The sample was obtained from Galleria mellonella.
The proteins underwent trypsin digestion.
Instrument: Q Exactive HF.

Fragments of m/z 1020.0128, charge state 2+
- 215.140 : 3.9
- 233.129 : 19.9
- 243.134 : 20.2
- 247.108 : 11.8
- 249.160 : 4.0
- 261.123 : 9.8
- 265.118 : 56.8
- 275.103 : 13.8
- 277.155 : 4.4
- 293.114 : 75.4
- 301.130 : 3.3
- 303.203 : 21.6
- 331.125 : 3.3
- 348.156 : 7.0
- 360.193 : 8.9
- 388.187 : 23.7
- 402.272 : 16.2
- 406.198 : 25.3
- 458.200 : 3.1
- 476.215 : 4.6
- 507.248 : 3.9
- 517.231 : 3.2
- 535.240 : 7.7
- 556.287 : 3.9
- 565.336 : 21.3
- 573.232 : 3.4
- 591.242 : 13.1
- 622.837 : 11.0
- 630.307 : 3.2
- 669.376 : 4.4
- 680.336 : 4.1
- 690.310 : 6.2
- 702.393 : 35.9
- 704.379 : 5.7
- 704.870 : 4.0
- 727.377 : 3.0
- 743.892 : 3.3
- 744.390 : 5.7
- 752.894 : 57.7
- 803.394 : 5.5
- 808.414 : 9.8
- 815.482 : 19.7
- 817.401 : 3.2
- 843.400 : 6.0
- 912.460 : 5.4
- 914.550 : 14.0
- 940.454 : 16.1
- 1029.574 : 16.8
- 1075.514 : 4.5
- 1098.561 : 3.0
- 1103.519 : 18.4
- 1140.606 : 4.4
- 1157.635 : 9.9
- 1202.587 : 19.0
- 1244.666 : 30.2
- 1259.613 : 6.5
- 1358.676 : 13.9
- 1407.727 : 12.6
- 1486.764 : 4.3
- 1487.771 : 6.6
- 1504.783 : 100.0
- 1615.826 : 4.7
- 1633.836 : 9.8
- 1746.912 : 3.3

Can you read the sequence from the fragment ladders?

The precursor m/z of 1020.0128 at charge 2+ translates to a neutral mass of 2038.011 Da.

y series from the C-terminal end, starting value H2O + H+ (19.018):
y? 303.203: +284.185 = a gap that could be K + R
y? 402.272: +99.069 = V
y? 565.336: +163.064 = Y
y? 702.393: +137.057 = H
y? 815.482: +113.089 = L/I
y? 914.550: +99.068 = V
y? 1029.574: +115.024 = D
y? 1157.635: +128.061 = Q
y? 1244.666: +87.031 = S
y? 1407.727: +163.061 = Y
y? 1504.783: +97.056 = P
y? 1633.836: +129.053 = E
y? 1746.912: +113.076 = L/I
Taking the last y ion from MH+ leaves 292.11 = a gap that could be E + Y

b ions read from the N-terminal end; the starting point is a proton (1.007):
b2 293.114: +292.107 = a gap that could be E + Y
b3 406.198: +113.084 = L/I
b4 535.240: +129.042 = E

Result: <292.107>LEPYSQDVLHYV<284.185>, incomplete where a mass is shown. L = Leu or Ile.

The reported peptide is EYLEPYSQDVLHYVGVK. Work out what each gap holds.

EY weighs 292.106, for the gap of 292.107.
GVK weighs 284.185, for the gap of 284.185.
Calculated mass 2038.005 Da; observed 2038.011 Da.

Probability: 99%
Peak identities:
215.140 LE-CO internal
233.129 PY-CO internal
243.134 LE internal
249.160 YL-CO internal
261.123 PY internal
265.118 a2
275.103 b2-H2O
277.155 YL internal
293.114 b2
301.130 HY internal
303.203 y3
331.125 SQD internal
348.156 PYS internal
388.187 b3-H2O
402.272 y4
406.198 b3
476.215 PYSQ internal
507.248 a4
517.231 b4-H2O
535.240 b4
565.336 y5
591.242 PYSQD internal
622.837 y11 2+
690.310 PYSQDV internal
702.393 y6
743.892 y13-H2O 2+
744.390 y13-H2O 2+ isotope
752.894 y13 2+
808.414 y14-H2O 2+
815.482 y7
914.550 y8
1029.574 y9
1140.606 y10-NH3
1157.635 y10
1244.666 y11
1407.727 y12
1486.764 y13-H2O
1487.771 y13-H2O isotope
1504.783 y13
1615.826 y14-H2O
1633.836 y14
1746.912 y15